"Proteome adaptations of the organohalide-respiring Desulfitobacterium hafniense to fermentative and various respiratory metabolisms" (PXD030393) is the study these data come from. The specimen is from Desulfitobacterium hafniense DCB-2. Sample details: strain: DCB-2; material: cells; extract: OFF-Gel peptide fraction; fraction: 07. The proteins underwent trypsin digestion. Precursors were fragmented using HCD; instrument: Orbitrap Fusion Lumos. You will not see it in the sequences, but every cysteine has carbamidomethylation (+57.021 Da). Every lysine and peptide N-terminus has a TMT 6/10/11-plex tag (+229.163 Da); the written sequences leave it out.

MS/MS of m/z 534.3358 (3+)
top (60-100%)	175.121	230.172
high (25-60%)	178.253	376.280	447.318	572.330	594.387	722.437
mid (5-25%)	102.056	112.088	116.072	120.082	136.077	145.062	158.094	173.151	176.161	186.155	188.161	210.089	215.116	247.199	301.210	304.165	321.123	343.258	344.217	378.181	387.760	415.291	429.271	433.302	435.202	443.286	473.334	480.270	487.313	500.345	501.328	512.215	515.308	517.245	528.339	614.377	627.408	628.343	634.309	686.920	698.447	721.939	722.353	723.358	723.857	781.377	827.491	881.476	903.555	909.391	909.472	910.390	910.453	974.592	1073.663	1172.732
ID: AQVVAEIKER
Conf.: 0.99
Modifications: only the fixed ones | Monoisotopic mass: 1599.9714 Da | Precursor mass error: +8.8 ppm | Matched intensity: 36% | Cleavages seen: 8 of 9 | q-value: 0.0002 | Protein: Large ribosomal subunit protein uL10 (rplJ, B8G1V2) | Organism: Desulfitobacterium hafniense | Order not shown by the fragments: I7-K8
Labelled peaks: 175.12 y1 | 304.17 y2 | 387.76 y4 2+ | 903.56 y5 | 974.59 y6 | 1073.66 y7 | 1172.73 y8 | 301.21 b1 | 429.27 b2 | 528.34 b3 | 627.41 b4 | 698.45 b5 | 827.49 b6 | 158.09 y1-NH3 | 500.35 a3 | 102.06 imm. E | 112.09 imm. R-NH3 | 230.17 whole tag